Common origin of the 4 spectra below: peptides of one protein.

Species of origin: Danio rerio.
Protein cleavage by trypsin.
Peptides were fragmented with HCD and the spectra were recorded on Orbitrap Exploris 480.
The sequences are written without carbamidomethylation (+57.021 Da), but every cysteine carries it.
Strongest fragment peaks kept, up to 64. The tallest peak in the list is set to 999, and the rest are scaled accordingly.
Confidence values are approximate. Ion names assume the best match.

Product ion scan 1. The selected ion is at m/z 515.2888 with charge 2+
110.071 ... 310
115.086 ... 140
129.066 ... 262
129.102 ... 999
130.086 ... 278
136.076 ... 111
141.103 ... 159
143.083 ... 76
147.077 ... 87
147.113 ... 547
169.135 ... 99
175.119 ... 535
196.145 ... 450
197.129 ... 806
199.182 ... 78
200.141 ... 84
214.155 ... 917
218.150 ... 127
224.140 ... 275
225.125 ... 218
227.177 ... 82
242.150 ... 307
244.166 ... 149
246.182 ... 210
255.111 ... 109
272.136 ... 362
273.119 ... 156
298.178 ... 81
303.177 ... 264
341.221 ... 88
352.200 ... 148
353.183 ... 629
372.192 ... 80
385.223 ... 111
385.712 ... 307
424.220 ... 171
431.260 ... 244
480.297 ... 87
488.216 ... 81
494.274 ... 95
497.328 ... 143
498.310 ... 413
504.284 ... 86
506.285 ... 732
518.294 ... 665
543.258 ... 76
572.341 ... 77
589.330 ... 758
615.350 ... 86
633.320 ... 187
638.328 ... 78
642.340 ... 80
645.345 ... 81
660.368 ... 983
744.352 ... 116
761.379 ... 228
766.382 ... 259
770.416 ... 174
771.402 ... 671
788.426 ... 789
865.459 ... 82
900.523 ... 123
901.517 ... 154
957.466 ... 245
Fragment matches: [(115.09, "internal AA-CO"), (129.10, "y1-H2O+"), (130.09, "y1-NH3+"), (143.08, "internal AA"), (147.11, "y1+"), (214.16, "a2+"), (224.14, "b2-H2O+"), (225.13, "b2-NH3+"), (242.15, "b2+"), (246.18, "y2+"), (255.11, "internal SGQ-H2O"), (273.12, "internal SGQ"), (352.20, "b3-H2O+"), (353.18, "b3-NH3+"), (385.71, "y8-H2O++"), (424.22, "b4-NH3+"), (431.26, "y4+"), (494.27, "b5-H2O+"), (506.29, "parent-H2O++"), (518.29, "y5+"), (589.33, "y6+"), (638.33, "b7-H2O+"), (660.37, "y7+"), (766.38, "b8-H2O+"), (770.42, "y8-H2O+"), (771.40, "y8-NH3+"), (788.43, "y8+"), (865.46, "b9-H2O+"), (901.52, "y9+")]
Best candidate: QIQAASGQVK
Match confidence: very high
Not ruled out: -

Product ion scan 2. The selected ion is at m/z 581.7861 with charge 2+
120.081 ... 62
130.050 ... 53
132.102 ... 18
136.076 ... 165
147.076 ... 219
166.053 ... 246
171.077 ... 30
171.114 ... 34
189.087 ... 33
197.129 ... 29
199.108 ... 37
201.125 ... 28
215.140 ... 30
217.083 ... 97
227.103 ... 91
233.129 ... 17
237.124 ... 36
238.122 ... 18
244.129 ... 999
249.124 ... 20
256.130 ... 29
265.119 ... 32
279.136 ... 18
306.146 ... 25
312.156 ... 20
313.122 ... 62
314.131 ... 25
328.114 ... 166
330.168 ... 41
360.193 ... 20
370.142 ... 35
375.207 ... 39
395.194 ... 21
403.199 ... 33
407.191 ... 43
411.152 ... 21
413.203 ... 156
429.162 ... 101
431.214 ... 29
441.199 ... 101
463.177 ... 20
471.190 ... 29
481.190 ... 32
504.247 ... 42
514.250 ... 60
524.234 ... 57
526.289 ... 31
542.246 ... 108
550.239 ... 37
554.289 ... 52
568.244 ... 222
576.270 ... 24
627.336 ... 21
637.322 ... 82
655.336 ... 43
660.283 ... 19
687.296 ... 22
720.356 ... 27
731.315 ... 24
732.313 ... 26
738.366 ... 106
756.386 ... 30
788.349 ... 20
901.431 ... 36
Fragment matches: [(130.05, "y1-NH3+"), (136.08, "imm. Y"), (147.08, "y1+"), (171.11, "a2+"), (197.13, "internal LT-H2O"), (199.11, "b2+"), (215.14, "internal LT"), (227.10, "y2-NH3+"), (237.12, "internal TY-CO"), (244.13, "y2+"), (265.12, "internal TY"), (314.13, "b3+"), (328.11, "internal PDD"), (407.19, "y3+"), (411.15, "b4-H2O+"), (429.16, "b4+"), (441.20, "internal PDDI"), (514.25, "a5+"), (524.23, "b5-H2O+"), (542.25, "b5+"), (627.34, "a6+"), (637.32, "b6-H2O+"), (655.34, "b6+"), (738.37, "b7-H2O+"), (756.39, "b7+"), (901.43, "b8-H2O+")]
Best candidate: TPDDILTYPQ
Match confidence: very high
Not ruled out: -

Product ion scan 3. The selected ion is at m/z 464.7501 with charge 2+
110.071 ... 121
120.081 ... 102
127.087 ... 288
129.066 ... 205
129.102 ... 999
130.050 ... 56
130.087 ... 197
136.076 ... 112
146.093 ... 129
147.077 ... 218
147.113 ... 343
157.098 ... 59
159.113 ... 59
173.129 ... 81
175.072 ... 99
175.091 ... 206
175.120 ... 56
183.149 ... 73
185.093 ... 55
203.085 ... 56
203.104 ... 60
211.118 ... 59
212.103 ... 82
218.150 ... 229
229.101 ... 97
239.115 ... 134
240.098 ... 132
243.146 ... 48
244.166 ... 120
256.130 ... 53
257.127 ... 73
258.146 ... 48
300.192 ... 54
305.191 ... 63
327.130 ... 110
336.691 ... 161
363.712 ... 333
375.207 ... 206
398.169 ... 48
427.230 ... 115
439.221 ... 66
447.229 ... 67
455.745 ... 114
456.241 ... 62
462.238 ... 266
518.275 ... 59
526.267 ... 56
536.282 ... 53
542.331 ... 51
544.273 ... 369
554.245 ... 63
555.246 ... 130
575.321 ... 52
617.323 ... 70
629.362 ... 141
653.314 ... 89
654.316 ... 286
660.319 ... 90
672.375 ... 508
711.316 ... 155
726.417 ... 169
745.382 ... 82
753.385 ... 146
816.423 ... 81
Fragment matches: [(129.10, "y1-H2O+"), (130.09, "y1-NH3+"), (147.11, "y1+"), (239.12, "b2-H2O+"), (240.10, "b2-NH3+"), (257.13, "b2+"), (336.69, "y6++"), (375.21, "y3+"), (455.75, "parent-H2O++"), (456.24, "parent-NH3++"), (462.24, "y4+"), (526.27, "internal PISPM"), (536.28, "b5-H2O+"), (575.32, "y5+"), (672.38, "y6+")]
Best candidate: QQPISPMK
Match confidence: very high
Not ruled out: -

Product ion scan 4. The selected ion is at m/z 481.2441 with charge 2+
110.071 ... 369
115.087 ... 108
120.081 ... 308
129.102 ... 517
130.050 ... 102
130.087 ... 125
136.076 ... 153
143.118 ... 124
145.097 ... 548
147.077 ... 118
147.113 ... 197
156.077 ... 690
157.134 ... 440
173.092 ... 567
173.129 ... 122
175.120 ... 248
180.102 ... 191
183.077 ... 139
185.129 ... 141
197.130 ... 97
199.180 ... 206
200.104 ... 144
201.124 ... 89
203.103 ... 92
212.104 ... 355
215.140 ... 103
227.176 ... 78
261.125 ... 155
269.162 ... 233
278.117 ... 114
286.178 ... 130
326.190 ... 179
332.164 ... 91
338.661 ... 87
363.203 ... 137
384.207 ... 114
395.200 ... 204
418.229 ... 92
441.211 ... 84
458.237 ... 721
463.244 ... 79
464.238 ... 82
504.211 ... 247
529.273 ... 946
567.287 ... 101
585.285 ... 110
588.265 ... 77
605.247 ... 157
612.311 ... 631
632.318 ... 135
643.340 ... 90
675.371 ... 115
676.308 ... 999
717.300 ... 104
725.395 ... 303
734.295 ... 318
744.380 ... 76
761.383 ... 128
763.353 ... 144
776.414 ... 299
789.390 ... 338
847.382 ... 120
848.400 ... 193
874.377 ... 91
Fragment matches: [(145.10, "a2+"), (173.09, "b2+"), (175.12, "y1+"), (286.18, "b3+"), (332.16, "internal AIM(+15.99)"), (338.66, "y6++"), (363.20, "y7-CH4SO++"), (395.20, "y7++"), (441.21, "y4-NH3+"), (458.24, "y4+"), (529.27, "y5+"), (612.31, "y6-CH4SO+"), (676.31, "y6+"), (725.40, "y7-CH4SO+"), (789.39, "y7+")]
Best candidate: TAIM(+15.99)APGER
Match confidence: very high
Not ruled out: -

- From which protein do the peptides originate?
  Mitochondrial carnitine/acylcarnitine carrier protein (slc25a20, Q6P5K6).

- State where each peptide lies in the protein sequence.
  QQPISPMK (4-11), TPDDILTYPQ (102-111), TAIMAPGER (124-132), QIQAASGQVK (138-147).

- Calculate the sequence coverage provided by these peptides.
  Residues covered: 37; residues in the protein: 300; coverage: 12%.